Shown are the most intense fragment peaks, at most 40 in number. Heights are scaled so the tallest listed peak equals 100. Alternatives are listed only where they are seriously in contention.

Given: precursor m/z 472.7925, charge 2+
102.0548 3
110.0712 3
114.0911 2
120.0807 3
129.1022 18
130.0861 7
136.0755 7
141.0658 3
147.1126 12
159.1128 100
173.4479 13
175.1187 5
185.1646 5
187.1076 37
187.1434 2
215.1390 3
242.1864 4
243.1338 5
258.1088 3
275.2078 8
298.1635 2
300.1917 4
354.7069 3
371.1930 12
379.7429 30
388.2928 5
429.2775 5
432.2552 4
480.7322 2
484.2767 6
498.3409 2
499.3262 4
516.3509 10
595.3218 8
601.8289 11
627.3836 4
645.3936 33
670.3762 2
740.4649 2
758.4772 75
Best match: SVIEQLKK
Reliability: very strong
Modifications: none
Chemical formula: C42H77N11O13
Error: +0.2 ppm
Intensity explained: 84%
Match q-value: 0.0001
Neutral mass: 943.570 Da
Residues the ladder does not order: none
Labelled peaks: {"102.0548": "immonium E", "129.1022": "y1-H2O+", "130.0861": "y1-NH3+", "147.1126": "y1+", "159.1128": "a2+", "187.1076": "b2+", "215.1390": "internal-IE-CO", "242.1864": "internal-LK", "243.1338": "internal-IE", "258.1088": "internal-EQ", "275.2078": "y2+", "300.1917": "b3+", "371.1930": "internal-IEQ", "379.7429": "y6++", "388.2928": "y3+", "429.2775": "y7++", "484.2767": "internal-IEQL", "498.3409": "y4-H2O+", "499.3262": "y4-NH3+", "516.3509": "y4+", "627.3836": "y5-H2O+", "645.3936": "y5+", "670.3762": "b6+", "740.4649": "y6-H2O+", "758.4772": "y6+"}

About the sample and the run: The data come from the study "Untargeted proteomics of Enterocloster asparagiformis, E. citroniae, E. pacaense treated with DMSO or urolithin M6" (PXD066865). Anaerobic cultures treated 4 h with 50 µM urolithin M6 or DMSO; cells pelleted, PBS-washed, sonicated in Tris/NaCl lysis buffer with protease inhibitors; soluble proteins analysed by untargeted LC-MS/MS on an Orbitrap Fusion. Proteins were digested with trypsin. Spectrometer: Orbitrap Fusion.